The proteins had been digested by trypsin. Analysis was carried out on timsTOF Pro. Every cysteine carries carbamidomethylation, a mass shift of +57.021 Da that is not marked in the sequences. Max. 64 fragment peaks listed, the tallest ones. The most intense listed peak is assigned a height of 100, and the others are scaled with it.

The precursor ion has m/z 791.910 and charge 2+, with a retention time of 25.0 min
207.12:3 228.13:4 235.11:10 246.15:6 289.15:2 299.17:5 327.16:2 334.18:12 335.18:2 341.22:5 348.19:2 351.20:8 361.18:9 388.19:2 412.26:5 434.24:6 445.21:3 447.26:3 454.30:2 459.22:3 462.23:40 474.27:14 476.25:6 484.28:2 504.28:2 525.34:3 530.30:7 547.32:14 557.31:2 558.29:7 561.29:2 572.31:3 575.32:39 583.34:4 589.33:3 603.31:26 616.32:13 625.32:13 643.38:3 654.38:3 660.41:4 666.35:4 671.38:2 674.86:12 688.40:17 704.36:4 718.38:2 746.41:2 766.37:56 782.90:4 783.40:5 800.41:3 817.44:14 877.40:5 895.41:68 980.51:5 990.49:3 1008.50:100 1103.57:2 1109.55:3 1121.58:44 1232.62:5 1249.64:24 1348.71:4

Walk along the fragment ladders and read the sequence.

A neutral mass of 1581.805 Da follows from the precursor at m/z 791.910 with charge 2+.

With water plus a proton (19.018) as the starting point, the y ladder from the C-terminus reads:
y2 246.15: +227.13 = possibly A + R, or L/I + N, or Q + V
y3 361.18: +115.03 = D
y4 474.27: +113.09 = L/I
y5 603.31: +129.04 = E
y6 766.37: +163.06 = Y
y7 895.41: +129.04 = E
y8 1008.50: +113.09 = L/I
y9 1121.58: +113.08 = L/I
y10 1249.64: +128.06 = Q
y11 1348.71: +99.07 = V
Between the last y ion and the whole peptide (MH+): 234.10 = possibly A + Y, or F + S, or H + P

b series (read from the N-terminus; start 1.007, a proton):
b2 235.11: +234.10 = possibly A + Y, or F + S, or H + P
b3 334.18: +99.07 = V
b4 462.23: +128.05 = Q
b5 575.32: +113.09 = L/I
b6 688.40: +113.08 = L/I
b7 817.44: +129.04 = E
b8 980.51: +163.07 = Y
b9 1109.55: +129.04 = E

Together the steps give [234.10]VQLLEYELD[227.13], with each open stretch written as its mass. L stands for leucine or isoleucine, which have the same mass.

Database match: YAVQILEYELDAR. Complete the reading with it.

Gap 234.10 -> YA (234.100)
Gap 227.13 -> AR (227.138)
Peptide mass: 1581.804 Da (calculated).

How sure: 0.99
Explained peaks:
246.15	y2 +AR
361.18	y3 +D
474.27	y4 +L
603.31	y5 +E
766.37	y6 +Y
895.41	y7 +E
1008.50	y8 +L
1121.58	y9 +I
561.29	y9++
1249.64	y10 +Q
625.32	y10++
1348.71	y11 +V
674.86	y11++
235.11	b2 +YA
334.18	b3 +V
462.23	b4 +Q
575.32	b5 +I
688.40	b6 +L
817.44	b7 +E
980.51	b8 +Y
1109.55	b9 +E
877.40	y7-H2O
990.49	y8-H2O
1103.57	y9-H2O
1232.62	y10-NH3
616.32	y10-H2O++
666.35	y11-NH3++
445.21	b4-NH3
557.31	b5-H2O
558.29	b5-NH3
671.38	b6-NH3
800.41	b7-NH3
434.24	a4
547.32	a5
660.41	a6
782.90	precursor-H2O++
783.40	precursor-NH3++
228.13	int(VQ)
299.17	int(AVQ)
341.22	int(VQI)
412.26	int(AVQI)
454.30	int(VQIL)
484.28	int(QILE)